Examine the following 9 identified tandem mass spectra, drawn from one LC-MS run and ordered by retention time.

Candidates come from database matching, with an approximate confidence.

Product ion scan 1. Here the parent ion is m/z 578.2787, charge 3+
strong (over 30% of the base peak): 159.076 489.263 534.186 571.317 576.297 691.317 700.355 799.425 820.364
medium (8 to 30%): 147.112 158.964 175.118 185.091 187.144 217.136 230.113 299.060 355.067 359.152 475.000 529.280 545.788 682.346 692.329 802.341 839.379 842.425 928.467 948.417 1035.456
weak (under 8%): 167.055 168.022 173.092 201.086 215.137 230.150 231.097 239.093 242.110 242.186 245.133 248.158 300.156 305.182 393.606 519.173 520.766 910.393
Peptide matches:
* LKTEEPSGAEDSPSGTK (prob. 99%)
Formula: C71H117N19O31 | Backbone bonds with an ion: 11 of 16 | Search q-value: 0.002
Fragment matches:
147.11,y1
248.16,y2
305.18,y3
489.26,y5
245.13,y5^2+
576.30,y6
691.32,y7
820.36,y8
948.42,y10
1035.46,y11
242.19,b2
842.43,b8
230.15,y2-H2O

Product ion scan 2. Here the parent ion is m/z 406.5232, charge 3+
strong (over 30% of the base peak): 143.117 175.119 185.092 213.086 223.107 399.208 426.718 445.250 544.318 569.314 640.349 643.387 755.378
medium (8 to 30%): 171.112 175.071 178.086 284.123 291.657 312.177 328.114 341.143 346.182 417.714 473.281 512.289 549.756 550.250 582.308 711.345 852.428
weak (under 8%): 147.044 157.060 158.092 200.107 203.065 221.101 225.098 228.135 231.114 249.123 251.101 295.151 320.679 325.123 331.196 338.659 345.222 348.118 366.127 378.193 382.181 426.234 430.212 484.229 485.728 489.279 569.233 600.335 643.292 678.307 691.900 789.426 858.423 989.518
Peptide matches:
* YSDPDAGLSHR (prob. 99%)
Formula: C51H76N16O19 | Backbone bonds with an ion: 9 of 10 | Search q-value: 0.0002
Fragment matches:
175.12,y1
312.18,y2
399.21,y3
200.11,y3^2+
512.29,y4
569.31,y5
640.35,y6
320.68,y6^2+
755.38,y7
378.19,y7^2+
852.43,y8
426.72,y8^2+
484.23,y9^2+
251.10,b2
366.13,b3
158.09,y1-NH3
295.15,y2-NH3
382.18,y3-NH3
417.71,y8-H2O^2+
348.12,b3-H2O
223.11,a2
143.12,internal GL-CO
171.11,internal GL
175.07,internal SD-CO
185.09,internal DP-CO
203.07,internal SD
213.09,internal DP
225.10,internal SH
284.12,internal PDA
328.11,internal DPD
341.14,internal PDAG
Probable second peptide in the scan: VQEFEHVNGR, charge 3, m/z 405.54; its peaks: b2 228.14, y3 346.18, y4 445.25, y5 582.31, y6 711.35, y7 858.42

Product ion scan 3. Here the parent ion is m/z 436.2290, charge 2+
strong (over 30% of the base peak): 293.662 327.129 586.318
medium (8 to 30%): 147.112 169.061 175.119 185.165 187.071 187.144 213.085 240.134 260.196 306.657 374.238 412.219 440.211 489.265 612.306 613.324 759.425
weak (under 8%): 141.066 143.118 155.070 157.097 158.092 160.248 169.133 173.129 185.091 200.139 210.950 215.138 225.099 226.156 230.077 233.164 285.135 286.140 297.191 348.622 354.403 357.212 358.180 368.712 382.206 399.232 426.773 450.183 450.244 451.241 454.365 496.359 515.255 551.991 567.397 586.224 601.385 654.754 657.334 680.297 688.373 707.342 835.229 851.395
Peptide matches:
* EGVPDNIK (prob. 99%)
Formula: C37H62N10O14 | Backbone bonds with an ion: 6 of 7 | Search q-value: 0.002
Fragment matches:
147.11,y1
260.20,y2
374.24,y3
489.27,y4
586.32,y5
293.66,y5^2+
187.07,b2
286.14,b3
357.21,y3-NH3
169.06,b2-H2O
157.10,internal GV
185.09,internal PD-CO
213.09,internal PD
230.08,internal DN
327.13,internal PDN
440.21,internal PDNI

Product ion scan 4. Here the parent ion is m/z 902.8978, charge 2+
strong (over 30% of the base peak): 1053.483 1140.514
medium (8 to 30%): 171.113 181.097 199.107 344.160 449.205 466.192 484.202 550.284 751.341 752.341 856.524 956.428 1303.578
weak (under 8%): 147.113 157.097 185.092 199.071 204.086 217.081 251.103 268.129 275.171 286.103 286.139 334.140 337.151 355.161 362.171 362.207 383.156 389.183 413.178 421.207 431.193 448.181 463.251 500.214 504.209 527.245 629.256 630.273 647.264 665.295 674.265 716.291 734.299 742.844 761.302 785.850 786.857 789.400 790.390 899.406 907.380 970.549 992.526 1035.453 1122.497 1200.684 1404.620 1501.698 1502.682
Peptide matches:
* ESSPTYSPGFSDSTSGAK (prob. 99%)
Formula: C76H113N19O32 | Backbone bonds with an ion: 14 of 17 | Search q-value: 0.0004
Fragment matches:
147.11,y1
275.17,y3
362.21,y4
463.25,y5
550.28,y6
752.34,y8
899.41,y9
956.43,y10
1053.48,y11
527.25,y11^2+
1140.51,y12
1303.58,y13
1404.62,y14
751.34,y15^2+
217.08,b2
1122.50,y12-H2O
785.85,y16-H2O^2+
199.07,b2-H2O
286.10,b3-H2O
383.16,b4-H2O
484.20,b5-H2O
647.26,b6-H2O
734.30,b7-H2O
157.10,internal SP-CO
171.11,internal PT-CO
181.10,internal PT-H2O
185.09,internal SP
199.11,internal PT
251.10,internal YS
268.13,internal SPT-H2O
286.14,internal SPT
344.16,internal PTY-H2O
362.17,internal PTY
389.18,internal SPGF
449.21,internal SPTY
504.21,internal PGFSD

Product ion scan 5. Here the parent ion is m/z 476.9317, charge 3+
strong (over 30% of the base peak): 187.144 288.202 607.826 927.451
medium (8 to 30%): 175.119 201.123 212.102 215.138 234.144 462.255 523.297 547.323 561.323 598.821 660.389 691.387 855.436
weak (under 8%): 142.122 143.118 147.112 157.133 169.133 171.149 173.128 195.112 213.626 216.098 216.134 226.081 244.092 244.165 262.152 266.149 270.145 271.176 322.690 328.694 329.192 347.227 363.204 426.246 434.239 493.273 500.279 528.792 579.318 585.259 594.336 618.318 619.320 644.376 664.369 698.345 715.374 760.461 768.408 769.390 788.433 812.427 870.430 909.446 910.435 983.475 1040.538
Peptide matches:
* TLGTAISERPDLR (prob. 99%)
Formula: C60H105N19O21 | Backbone bonds with an ion: 9 of 12 | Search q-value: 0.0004
Fragment matches:
175.12,y1
288.20,y2
500.28,y4
328.69,y5^2+
493.27,y8^2+
528.79,y9^2+
579.32,y10^2+
607.83,y11^2+
664.37,y12^2+
215.14,b2
271.18,y2-NH3
855.44,y7-NH3
598.82,y11-H2O^2+
619.32,b12-NH3^2+
187.14,a2
244.17,a3
173.13,internal IS-CO
201.12,internal IS

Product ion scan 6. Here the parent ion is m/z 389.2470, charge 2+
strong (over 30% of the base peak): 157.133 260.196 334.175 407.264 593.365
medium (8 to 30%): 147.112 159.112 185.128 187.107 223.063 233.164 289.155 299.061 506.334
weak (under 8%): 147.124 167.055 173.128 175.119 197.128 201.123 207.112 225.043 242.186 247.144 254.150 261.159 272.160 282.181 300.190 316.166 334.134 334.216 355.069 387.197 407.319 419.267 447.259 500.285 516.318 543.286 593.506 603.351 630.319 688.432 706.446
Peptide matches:
* ALSVFIK (prob. 95%)
Formula: C38H64N8O9 | Backbone bonds with an ion: 6 of 6
Fragment matches:
147.11,y1
260.20,y2
407.26,y3
506.33,y4
593.37,y5
706.45,y6
185.13,b2
272.16,b3
242.19,y2-H2O
688.43,y6-H2O
254.15,b3-H2O
500.29,b5-H2O
157.13,a2
159.11,internal SV-CO
173.13,internal LS-CO
187.11,internal SV
201.12,internal LS
233.16,internal FI-CO
247.14,internal VF
261.16,internal FI
282.18,internal LSV-H2O
300.19,internal LSV
316.17,internal SVF-H2O
334.18,internal SVF
447.26,internal LSVF

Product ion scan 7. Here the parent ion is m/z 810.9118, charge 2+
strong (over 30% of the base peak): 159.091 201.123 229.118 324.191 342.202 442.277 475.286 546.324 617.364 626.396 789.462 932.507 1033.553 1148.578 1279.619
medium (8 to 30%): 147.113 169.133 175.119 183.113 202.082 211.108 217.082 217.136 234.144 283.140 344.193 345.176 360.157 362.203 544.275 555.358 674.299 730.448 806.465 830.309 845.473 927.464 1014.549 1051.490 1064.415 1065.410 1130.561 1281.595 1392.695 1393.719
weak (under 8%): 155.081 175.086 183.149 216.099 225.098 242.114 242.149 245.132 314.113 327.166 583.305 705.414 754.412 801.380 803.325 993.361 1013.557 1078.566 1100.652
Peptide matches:
* EVLMDTSDLAALQSK (prob. 99%)
Formula: C68H117N17O26S | Backbone bonds with an ion: 13 of 14 | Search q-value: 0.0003
Fragment matches:
147.11,y1
234.14,y2
362.20,y3
475.29,y4
546.32,y5
617.36,y6
730.45,y7
845.47,y8
932.51,y9
1033.55,y10
1148.58,y11
1279.62,y12
1392.70,y13
229.12,b2
342.20,b3
344.19,y3-H2O
345.18,y3-NH3
1130.56,y11-H2O
211.11,b2-H2O
324.19,b3-H2O
201.12,a2
216.10,internal QS
217.08,internal DT
217.14,internal LM-CO
242.15,internal LQ
245.13,internal LM
360.16,internal LMD

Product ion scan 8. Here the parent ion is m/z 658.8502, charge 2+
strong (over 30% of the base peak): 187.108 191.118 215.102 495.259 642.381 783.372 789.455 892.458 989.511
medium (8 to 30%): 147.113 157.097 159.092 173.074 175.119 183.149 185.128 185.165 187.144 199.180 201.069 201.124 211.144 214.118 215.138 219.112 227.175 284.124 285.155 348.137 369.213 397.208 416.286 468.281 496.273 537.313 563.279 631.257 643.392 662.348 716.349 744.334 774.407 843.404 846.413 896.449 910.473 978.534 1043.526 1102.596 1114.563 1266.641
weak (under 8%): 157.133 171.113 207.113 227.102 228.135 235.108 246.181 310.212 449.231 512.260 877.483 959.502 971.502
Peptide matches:
* DVLPCFPEGLVK (prob. 99%)
Formula: C61H97N13O17S | Backbone bonds with an ion: 8 of 11 | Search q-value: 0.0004
Fragment matches:
147.11,y1
246.18,y2
416.29,y4
642.38,y6
789.46,y7
892.46,y8
989.51,y9
495.26,y9^2+
1102.60,y10
215.10,b2
971.50,y9-H2O
187.11,a2
171.11,internal GL
173.07,internal PC-CO
183.15,internal LP-CO
201.07,internal PC
211.14,internal LP
227.10,internal PE
284.12,internal PEG
310.21,internal VLP
348.14,internal PCF
397.21,internal PEGL
496.27,internal PEGLV
631.26,internal PCFPEG

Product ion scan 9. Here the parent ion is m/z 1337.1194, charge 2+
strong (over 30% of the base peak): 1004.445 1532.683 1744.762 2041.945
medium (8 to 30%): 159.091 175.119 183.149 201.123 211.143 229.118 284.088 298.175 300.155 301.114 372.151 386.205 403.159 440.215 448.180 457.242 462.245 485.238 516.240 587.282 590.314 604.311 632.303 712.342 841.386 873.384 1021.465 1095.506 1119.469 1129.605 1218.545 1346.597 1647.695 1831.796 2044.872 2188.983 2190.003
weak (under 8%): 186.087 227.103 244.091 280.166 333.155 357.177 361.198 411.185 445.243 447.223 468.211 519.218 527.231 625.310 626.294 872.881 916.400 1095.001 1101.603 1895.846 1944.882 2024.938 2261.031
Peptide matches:
* GQDLAFPLSPDWQVDYESYTWR (prob. 98%)
Formula: C124H169N29O38 | Backbone bonds with an ion: 19 of 21 | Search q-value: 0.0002
Fragment matches:
175.12,y1
361.20,y2
462.25,y3
625.31,y4
712.34,y5
841.39,y6
1004.45,y7
1119.47,y8
1218.55,y9
1346.60,y10
1532.68,y11
1647.70,y12
1744.76,y13
872.88,y13^2+
1831.80,y14
916.40,y14^2+
1944.88,y15
2041.95,y16
1021.47,y16^2+
2188.98,y17
1095.00,y17^2+
186.09,b2
301.11,b3
485.24,b5
632.30,b6
284.09,b3-NH3
468.21,b5-NH3
457.24,a5
604.31,a6
183.15,internal PL-CO
201.12,internal LS
211.14,internal PL
229.12,internal DL
244.09,internal QD
280.17,internal PLS-H2O
298.18,internal PLS
300.16,internal DLA
357.18,internal QDL
445.24,internal FPLS
447.22,internal DLAF
626.29,internal PDWQV
159.09,imm. W
873.38,y13^2+ M+1
1095.51,y17^2+ M+1
2190.00,y17 M+1

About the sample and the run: Organism(s): Rattus norvegicus. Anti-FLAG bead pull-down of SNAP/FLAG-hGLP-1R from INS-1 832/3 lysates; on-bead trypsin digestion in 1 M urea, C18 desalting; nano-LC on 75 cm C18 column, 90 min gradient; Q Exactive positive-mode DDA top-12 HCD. Recorded for this sample: material: beta cell line (insulinoma cells); extract: anti-FLAG co-immunoprecipitate, on-bead tryptic digest. The digest was prepared with trypsin. Fragmentation by HCD; spectra measured on Q Exactive.